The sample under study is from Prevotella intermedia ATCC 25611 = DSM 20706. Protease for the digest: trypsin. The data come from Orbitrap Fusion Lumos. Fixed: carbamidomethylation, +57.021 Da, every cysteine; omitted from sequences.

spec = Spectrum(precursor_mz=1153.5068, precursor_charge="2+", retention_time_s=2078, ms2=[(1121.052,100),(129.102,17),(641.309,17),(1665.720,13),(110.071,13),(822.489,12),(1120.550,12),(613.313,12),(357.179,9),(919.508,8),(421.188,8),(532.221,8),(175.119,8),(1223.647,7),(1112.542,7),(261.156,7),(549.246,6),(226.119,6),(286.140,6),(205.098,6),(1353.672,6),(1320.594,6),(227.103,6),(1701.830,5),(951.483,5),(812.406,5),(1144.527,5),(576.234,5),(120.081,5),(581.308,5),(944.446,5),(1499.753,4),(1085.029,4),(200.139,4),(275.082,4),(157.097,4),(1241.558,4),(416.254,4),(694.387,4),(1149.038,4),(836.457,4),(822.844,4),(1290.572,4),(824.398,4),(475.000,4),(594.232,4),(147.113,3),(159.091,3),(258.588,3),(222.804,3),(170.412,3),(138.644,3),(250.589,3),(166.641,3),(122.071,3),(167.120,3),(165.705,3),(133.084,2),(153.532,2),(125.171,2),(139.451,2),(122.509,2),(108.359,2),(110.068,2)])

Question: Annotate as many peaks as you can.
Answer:
mz,ion
147.113,y1 +K
261.156,y2 +N
421.188,y3 +C
549.246,y4 +Q
1665.720,y13
157.097,b2 +GV
286.140,b3 +E
357.179,b4 +A
641.309,b6 +FH
1241.558,b11
822.844,b14++ +ENC
532.221,y4-NH3
129.102,a2
613.313,a6
110.071,imm. H
120.081,imm. F
159.091,imm. W

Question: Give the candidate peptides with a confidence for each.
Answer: GVEAFHPEWTSENCIQCNK
Confidence in the match: 0.99
Also possible: n/a